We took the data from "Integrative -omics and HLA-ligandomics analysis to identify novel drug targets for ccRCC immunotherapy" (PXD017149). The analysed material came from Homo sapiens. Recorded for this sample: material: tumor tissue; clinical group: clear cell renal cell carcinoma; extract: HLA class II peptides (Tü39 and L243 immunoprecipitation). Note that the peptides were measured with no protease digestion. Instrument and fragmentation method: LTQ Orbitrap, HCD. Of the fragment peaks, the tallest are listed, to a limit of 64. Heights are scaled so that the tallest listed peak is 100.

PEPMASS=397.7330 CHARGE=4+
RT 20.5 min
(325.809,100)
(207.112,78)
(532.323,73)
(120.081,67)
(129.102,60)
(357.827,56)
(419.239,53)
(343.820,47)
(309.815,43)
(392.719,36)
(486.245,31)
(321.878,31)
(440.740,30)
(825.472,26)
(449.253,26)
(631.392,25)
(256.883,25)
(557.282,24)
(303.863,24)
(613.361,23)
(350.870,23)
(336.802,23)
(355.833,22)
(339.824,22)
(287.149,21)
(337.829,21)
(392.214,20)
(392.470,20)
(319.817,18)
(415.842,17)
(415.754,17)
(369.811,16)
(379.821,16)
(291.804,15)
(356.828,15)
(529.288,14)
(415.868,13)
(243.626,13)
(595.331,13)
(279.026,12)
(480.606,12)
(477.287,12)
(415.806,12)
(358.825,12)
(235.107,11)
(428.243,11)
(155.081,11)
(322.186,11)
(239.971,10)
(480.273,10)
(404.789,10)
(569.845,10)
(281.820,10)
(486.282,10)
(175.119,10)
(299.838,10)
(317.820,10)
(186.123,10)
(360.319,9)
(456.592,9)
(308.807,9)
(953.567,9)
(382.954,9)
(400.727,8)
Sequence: KSFSGKKGHVLFRP (confident)
Formula: C74H118N22O17
Calculated monoisotopic mass: 1586.9045 Da
Matched intensity: 20%
Backbone bonds with an ion: 7 of 13
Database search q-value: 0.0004
Source protein: Inter-alpha-trypsin inhibitor heavy chain H1 (ITIH1, P19827)
Protein positions: 223-236
Taxon: Homo sapiens
Identified fragments:
419.239	y(3) +FRP
532.323	y(4) +L
631.392	y(5) +V
825.472	y(7) +GH
953.567	y(8) +K
477.287	y(8)^2+
569.845	y(10)^2+ +GK
613.361	y(11)^2+ +S
120.081	immonium F